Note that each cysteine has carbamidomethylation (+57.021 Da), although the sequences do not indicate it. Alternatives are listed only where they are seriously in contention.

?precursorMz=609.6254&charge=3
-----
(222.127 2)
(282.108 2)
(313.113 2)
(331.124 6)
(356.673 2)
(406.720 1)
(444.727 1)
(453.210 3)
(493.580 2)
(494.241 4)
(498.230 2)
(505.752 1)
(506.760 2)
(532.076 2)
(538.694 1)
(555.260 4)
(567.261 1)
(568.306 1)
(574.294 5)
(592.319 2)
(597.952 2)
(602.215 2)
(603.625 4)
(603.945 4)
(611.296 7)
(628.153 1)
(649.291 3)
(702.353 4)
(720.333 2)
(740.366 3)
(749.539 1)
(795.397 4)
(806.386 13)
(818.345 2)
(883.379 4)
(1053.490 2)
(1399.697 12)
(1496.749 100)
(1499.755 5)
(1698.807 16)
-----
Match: GASDPSERLPDQAQEAR
Certainty: secure, 99%
Elemental formula: C73H119N25O30
Error: -0.6 ppm
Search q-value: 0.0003
Precursor neutral mass: 1825.854 Da
Cleavage: one end was not made by the enzyme
Marked peaks:
m/z 574.294: y5
m/z 702.353: y6 +Q
m/z 592.319: y10++
m/z 1399.697: y12 +SE
m/z 1496.749: y13 +P
m/z 806.386: y14++ +D
m/z 1698.807: y15 +S
m/z 331.124: b4
m/z 505.752: b10++
m/z 740.366: y13-NH3++
m/z 313.113: b4-H2O
m/z 603.625: p-H2O+++
m/z 603.945: p-NH3+++

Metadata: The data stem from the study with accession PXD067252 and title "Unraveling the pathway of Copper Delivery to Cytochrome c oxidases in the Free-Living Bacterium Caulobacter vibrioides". Source organism: Caulobacter vibrioides NA1000. Sample conditions: strain: NA1000; material: whole cells. Cleavage enzyme: trypsin. The instrument in this experiment was timsTOF Pro.